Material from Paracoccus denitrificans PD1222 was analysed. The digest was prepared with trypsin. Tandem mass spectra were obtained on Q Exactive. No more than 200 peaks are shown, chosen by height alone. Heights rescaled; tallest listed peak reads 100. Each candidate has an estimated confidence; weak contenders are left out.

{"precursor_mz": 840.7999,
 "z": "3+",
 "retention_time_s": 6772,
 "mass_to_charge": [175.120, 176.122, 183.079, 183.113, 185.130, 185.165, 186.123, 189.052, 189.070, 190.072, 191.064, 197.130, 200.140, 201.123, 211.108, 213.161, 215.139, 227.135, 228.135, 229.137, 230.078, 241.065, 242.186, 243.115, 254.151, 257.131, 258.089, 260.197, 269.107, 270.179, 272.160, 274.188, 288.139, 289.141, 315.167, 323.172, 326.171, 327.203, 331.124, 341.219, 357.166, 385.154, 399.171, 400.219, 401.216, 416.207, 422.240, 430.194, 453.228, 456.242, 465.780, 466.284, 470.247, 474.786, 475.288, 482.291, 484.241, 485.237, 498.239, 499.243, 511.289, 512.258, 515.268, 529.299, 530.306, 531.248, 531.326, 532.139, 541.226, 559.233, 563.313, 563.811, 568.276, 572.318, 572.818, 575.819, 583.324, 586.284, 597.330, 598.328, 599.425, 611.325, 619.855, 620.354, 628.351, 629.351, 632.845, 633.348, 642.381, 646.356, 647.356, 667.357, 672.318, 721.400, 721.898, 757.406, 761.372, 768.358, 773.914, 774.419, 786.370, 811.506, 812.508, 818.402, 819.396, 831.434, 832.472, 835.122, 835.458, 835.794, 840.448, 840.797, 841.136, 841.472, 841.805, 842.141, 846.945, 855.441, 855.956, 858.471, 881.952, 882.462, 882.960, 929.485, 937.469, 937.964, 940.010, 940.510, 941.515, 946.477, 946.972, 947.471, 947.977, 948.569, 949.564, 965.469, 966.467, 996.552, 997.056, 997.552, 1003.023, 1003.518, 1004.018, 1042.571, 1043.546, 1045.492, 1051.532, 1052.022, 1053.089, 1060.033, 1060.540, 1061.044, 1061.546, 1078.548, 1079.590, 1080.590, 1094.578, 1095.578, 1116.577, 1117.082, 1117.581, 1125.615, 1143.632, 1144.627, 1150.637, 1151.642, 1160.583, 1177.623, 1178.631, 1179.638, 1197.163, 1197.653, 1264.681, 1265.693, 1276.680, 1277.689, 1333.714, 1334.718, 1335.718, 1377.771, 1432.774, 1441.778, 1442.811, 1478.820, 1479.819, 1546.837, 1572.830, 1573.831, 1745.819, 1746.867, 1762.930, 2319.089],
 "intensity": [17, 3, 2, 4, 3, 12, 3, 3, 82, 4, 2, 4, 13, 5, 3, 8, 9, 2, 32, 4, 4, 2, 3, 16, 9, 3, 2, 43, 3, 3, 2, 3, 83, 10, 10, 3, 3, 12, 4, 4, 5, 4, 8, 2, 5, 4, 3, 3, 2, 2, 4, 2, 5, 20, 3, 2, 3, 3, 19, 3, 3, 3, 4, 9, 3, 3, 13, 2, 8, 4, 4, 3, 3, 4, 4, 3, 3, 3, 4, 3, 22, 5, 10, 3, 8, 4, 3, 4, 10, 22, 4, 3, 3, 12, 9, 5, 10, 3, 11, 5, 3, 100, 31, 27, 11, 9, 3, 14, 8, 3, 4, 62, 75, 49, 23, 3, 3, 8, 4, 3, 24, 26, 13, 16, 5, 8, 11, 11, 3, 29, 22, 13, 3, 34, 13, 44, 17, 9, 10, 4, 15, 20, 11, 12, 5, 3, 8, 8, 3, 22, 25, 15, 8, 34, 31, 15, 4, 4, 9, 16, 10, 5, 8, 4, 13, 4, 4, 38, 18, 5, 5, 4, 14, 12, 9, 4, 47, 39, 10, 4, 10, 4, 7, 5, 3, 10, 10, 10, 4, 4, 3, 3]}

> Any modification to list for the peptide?
None to report.

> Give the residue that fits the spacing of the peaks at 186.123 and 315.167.
A residue mass of 129.043, that of glutamate (E), matches the observed gap of 129.044.

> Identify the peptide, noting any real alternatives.
KGETLIDTALTLNAMHPDLLVVR
How sure: firm
Close rivals: none close

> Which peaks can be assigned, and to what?
175.120 y1, 176.122 y1 isotope, 186.123 b2, 274.188 y2, 315.167 b3, 326.171 internal-PDL, 400.219 internal-TLNA, 416.207 b4, 456.242 b9-H2O++, 465.780 y8-H2O++, 466.284 y8-H2O++ isotope, 474.786 y8++, 475.288 y8++ isotope, 511.289 b5-H2O, 529.299 b5, 530.306 b5 isotope, 563.313 b11-H2O++, 563.811 b11-H2O++ isotope, 572.318 b11++, 572.818 b11++ isotope, 575.819 y10++, 599.425 y5, 619.855 b12-H2O++, 620.354 b12-H2O++ isotope, 632.845 y11++, 633.348 y11++ isotope, 642.381 b6, 721.400 b14++, 721.898 b14++ isotope, 757.406 b7, 811.506 y7, 812.508 y7 isotope, 835.122 precursor-NH3+++, 835.458 precursor-NH3+++ isotope, 835.794 precursor-NH3+++ 2nd isotope, 840.797 precursor+++, 841.136 precursor+++ isotope, 841.472 precursor+++ 2nd isotope, 841.805 precursor+++ 3rd isotope, 846.945 b16-NH3++, 855.441 b16++, 858.471 b8, 929.485 b9, 940.010 y17++, 940.510 y17++ isotope, 948.569 y8, 949.564 y8 isotope, 996.552 y18++, 997.056 y18++ isotope, 997.552 y18++ 2nd isotope, 1042.571 b10, 1053.089 y19++, 1079.590 y9, 1080.590 y9 isotope, 1125.615 b11-H2O, 1143.632 b11, 1144.627 b11 isotope, 1150.637 y10, 1151.642 y10 isotope, 1264.681 y11, 1265.693 y11 isotope, 1377.771 y12, 1441.778 b14, 1478.820 y13, 1479.819 y13 isotope, 1572.830 b15, 1573.831 b15 isotope

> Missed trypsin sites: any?
1: after K1.

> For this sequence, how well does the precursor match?
A theoretical m/z of 840.8000 puts the error at -0.1 ppm.

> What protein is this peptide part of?
Aspartate carbamoyltransferase catalytic subunit (pyrB, A1B548), residues 85 to 107.

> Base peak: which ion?
m/z 811.506 corresponds to y7, i.e. the last 7 residues (PDLLVVR), charge 1+.